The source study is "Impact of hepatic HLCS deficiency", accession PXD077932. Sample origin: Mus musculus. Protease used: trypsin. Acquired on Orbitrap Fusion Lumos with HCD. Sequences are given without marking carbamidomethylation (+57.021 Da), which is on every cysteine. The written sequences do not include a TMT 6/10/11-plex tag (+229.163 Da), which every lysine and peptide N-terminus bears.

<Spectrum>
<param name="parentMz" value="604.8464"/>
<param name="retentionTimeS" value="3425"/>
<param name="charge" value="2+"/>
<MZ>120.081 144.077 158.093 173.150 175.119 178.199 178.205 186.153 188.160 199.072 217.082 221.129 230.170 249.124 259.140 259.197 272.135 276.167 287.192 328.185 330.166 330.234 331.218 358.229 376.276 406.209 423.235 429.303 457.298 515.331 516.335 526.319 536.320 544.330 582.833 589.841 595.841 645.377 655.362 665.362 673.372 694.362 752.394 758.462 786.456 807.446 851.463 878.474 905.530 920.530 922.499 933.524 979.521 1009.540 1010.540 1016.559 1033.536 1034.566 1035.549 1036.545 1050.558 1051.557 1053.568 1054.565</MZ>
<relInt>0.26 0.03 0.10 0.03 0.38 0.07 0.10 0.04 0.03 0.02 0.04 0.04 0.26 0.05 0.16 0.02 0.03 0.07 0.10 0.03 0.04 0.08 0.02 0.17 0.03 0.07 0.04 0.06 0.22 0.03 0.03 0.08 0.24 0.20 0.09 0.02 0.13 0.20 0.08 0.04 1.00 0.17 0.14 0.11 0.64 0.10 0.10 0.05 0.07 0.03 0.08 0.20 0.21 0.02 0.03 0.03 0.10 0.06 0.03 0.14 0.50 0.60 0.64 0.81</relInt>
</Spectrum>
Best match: GAVSELFTR - confident
Modifications: only the fixed ones
Formula: C51[13C]4H90N13[15N]O16
Calculated monoisotopic mass: 1207.6764 Da
Precursor mass error: +1.5 ppm
Matched intensity: 59%
Backbone bonds with an ion: 8 of 8
From protein: Hydroxymethylglutaryl-CoA lyase, mitochondrial (Hmgcl, P38060)
Location: 128-136
Measured neutral mass: 1207.678 Da
Termini: one end was not made by the enzyme
Residues the ladder does not order: none
What each peak is: 175.119 [y1], 276.167 [y2], 423.235 [y3], 536.320 [y4], 665.362 [y5], 752.394 [y6], 851.463 [y7], 922.499 [y8], 287.192 [b1], 358.229 [b2], 457.298 [b3], 544.330 [b4], 673.372 [b5], 786.456 [b6], 933.524 [b7], 1034.566 [b8], 158.093 [y1-NH3], 259.140 [y2-NH3], 406.209 [y3-NH3], 526.319 [b4-H2O], 655.362 [b5-H2O], 1016.559 [b8-H2O], 259.197 [a1], 330.234 [a2], 429.303 [a3], 516.335 [a4], 645.377 [a5], 758.462 [a6], 905.530 [a7], 595.841 [p-H2O++], 199.072 [int SE-H2O], 217.082 [int SE], 221.129 [int FT-CO], 249.124 [int FT], 330.166 [int SEL], 120.081 [imm(F)], 230.170 [tag ion]